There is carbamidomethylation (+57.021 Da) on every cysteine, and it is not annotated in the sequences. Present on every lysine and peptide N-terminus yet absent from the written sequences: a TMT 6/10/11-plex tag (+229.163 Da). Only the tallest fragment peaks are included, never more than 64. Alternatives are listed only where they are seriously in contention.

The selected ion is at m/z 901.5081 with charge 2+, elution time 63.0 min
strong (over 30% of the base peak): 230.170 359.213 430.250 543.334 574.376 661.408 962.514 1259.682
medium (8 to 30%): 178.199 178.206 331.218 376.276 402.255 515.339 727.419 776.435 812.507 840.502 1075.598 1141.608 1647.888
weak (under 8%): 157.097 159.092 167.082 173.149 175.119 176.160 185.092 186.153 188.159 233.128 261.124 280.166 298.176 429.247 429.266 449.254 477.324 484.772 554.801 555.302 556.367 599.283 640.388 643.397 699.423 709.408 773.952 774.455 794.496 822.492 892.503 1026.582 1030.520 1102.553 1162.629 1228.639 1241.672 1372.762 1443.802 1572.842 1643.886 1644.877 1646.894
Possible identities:
- EALPSIWDSPTK (very strong)
Modifications: only the fixed ones
Formula: C77[13C]8H134N16[15N]2O24
Mass error: -0.6 ppm
Share of listed intensity explained: 89%
Source protein: Dolichyl-phosphate beta-glucosyltransferase (Alg5, Q9DB25)
Observed mass: 1801.002 Da
Order taken from the database: none
Identified fragments: 157.097 = internal PS-CO; 159.092 = immonium W; 167.082 = internal PS-H2O; 185.092 = internal PS; 230.170 = intact tag; 280.166 = internal LPS-H2O; 298.176 = internal LPS; 331.218 = a1; 359.213 = b1; 376.276 = y1; 402.255 = a2; 430.250 = b2; 477.324 = y2; 515.339 = a3; 543.334 = b3; 556.367 = y3-H2O; 574.376 = y3; 599.283 = internal PSIWD; 640.388 = b4; 643.397 = y4-H2O; 661.408 = y4; 699.423 = a5; 709.408 = b5-H2O; 727.419 = b5; 776.435 = y5; 812.507 = a6; 822.492 = b6-H2O; 840.502 = b6; 892.503 = prec-H2O(2+); 962.514 = y6; 1026.582 = b7; 1075.598 = y7; 1141.608 = b8; 1162.629 = y8; 1228.639 = b9; 1241.672 = y9-H2O; 1259.682 = y9; 1372.762 = y10; 1443.802 = y11

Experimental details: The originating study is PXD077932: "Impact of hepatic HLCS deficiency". Material from Mus musculus was analysed. Digestion: trypsin. Acquired on Orbitrap Fusion Lumos with HCD.